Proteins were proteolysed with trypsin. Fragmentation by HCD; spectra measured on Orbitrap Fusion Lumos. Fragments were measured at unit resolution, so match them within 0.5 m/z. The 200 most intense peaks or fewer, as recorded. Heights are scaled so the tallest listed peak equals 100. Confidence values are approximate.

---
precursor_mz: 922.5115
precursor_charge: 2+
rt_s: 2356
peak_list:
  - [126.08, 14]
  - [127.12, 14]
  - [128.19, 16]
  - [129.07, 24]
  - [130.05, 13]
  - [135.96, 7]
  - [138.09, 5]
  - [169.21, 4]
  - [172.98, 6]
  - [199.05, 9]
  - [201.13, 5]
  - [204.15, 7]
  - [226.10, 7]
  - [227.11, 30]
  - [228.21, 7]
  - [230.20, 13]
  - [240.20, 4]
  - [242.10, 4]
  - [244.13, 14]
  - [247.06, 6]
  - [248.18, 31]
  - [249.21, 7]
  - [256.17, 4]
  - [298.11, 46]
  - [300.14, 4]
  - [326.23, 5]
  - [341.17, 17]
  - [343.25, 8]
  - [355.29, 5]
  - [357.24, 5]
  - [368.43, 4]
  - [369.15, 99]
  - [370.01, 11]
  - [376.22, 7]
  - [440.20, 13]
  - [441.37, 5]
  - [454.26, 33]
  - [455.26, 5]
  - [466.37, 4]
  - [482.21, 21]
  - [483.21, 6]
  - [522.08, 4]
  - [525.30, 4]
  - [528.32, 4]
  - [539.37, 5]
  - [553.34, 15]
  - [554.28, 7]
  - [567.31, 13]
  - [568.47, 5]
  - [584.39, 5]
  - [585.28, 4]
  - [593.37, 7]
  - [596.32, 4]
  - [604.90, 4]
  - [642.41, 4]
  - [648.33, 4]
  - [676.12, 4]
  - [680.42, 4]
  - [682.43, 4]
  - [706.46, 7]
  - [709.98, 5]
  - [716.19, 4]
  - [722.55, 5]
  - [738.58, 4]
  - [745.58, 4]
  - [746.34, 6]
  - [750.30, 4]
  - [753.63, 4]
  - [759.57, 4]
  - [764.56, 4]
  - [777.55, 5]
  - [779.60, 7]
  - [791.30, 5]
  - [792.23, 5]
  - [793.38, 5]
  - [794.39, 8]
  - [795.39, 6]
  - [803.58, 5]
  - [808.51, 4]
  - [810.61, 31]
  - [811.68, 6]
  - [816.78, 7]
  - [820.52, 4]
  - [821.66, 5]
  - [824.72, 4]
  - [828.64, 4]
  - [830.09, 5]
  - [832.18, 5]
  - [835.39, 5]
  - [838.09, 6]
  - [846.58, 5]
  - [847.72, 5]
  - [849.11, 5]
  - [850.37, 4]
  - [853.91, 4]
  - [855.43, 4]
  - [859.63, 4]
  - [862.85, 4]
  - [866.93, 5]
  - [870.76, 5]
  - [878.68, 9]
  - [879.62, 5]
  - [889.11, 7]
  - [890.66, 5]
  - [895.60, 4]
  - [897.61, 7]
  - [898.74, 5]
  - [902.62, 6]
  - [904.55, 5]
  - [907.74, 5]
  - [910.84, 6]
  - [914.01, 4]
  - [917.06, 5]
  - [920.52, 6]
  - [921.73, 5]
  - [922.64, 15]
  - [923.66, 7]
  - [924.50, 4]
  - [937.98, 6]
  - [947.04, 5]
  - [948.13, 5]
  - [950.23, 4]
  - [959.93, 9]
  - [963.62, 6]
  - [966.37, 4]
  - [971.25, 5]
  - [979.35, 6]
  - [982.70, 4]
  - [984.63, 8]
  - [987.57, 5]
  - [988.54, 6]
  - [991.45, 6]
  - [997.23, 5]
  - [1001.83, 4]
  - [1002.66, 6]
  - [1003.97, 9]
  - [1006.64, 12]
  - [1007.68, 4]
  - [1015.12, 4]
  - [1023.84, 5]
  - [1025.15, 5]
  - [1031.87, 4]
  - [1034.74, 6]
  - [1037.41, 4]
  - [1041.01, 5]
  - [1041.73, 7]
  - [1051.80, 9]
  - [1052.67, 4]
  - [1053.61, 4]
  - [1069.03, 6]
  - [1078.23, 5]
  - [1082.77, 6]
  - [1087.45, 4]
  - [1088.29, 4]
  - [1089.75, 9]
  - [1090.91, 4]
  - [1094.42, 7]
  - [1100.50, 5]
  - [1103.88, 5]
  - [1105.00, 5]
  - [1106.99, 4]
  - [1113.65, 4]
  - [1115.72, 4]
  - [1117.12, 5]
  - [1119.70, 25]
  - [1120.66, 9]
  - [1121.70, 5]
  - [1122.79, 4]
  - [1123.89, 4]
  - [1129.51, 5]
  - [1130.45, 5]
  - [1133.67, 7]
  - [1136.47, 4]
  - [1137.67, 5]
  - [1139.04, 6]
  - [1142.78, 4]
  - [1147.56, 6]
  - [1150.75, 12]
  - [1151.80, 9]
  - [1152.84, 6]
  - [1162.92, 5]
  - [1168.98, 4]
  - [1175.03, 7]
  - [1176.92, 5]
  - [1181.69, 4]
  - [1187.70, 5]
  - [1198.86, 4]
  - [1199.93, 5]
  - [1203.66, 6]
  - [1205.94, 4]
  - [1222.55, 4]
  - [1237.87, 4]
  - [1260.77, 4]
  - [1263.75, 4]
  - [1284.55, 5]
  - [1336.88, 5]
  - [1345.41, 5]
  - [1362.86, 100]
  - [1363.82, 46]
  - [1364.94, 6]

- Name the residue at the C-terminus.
  That is lysine (K).

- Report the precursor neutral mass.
  Mass (neutral) 1843.008 Da, computed as (m/z − 1.00728) × 2.

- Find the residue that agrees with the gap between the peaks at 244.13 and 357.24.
  It works out to 113.11, which fits leucine or isoleucine (L/I) (residue mass 113.08).

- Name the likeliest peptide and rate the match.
  PEAAIPDVQLPEVQLPK (99%)

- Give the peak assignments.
  y_2 244.13 | y_3 357.24 | y_5 584.39 | y_7 810.61 | y_9 1051.80 | y_10 1150.75 | y_12 1362.86 | b_2 227.11 | b_3 298.11 | b_4 369.15 | b_5 482.21 | b_8 793.38 | y_1-H2O 129.07 | y_5-NH3 567.31 | y_10-NH3 1133.67 | a_2 199.05 | a_4 341.17 | a_5 454.26 | b_4 M+1 370.01 | b_5 M+1 483.21 | y_5-NH3 M+1 568.47 | y_7 M+1 811.68 | y_9 M+1 1052.67 | y_10 M+1 1151.80 | y_12 M+1 1363.82

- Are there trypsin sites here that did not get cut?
  The peptide contains none.

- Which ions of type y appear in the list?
  y2, y3, y5, y7, y9, y10 and y12.